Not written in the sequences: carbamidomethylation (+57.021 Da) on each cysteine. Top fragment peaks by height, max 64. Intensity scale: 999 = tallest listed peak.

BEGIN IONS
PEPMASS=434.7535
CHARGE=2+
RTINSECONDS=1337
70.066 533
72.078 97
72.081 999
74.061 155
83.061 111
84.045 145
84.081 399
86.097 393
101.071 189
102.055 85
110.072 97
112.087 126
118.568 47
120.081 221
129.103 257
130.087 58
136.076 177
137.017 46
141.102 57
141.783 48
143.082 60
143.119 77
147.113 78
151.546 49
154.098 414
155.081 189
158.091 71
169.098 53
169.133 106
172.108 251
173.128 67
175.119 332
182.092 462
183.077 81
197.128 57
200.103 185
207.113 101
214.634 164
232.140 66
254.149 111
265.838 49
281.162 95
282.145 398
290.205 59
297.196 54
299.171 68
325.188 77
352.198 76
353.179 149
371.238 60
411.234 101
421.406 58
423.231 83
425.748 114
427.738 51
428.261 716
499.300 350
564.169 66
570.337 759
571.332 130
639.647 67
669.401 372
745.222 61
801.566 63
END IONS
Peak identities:
72.081: imm(V)
570.337: y6
428.261: y4
70.066: imm(P)
182.092: b2-18
282.145: b3-17
669.401: y7
499.300: y5
175.119: y1
172.108: a2
101.071: a1
200.103: b2
214.634: y4^2
353.179: b4-17
84.045: imm(Q-17)
112.087: imm(R-17)
425.748: precursor-18^2
254.149: PVG internal
169.133: PV-28 internal
411.234: y4-17
281.162: b3-18
423.231: b5-18
183.077: b2-17
325.188: APVG internal
352.198: b4-18
158.091: y1-17
299.171: b3
232.140: y2
143.082: AA internal
141.102: AP-28 internal
197.128: PV internal
169.098: AP internal
Best match: QAVAAPVGR, very high, 99%
Mods: none
Formula: C37H65N13O11
Theoretical neutral mass: 867.4926 Da
Explained intensity: 66%
Cleavages seen: 6 of 8
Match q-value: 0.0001
Measured neutral mass: 867.492 Da
Order not shown by the fragments: Q1-A2, P6-V7

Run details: The digesting enzyme was trypsin. Fragmentation by HCD; spectra measured on Q Exactive.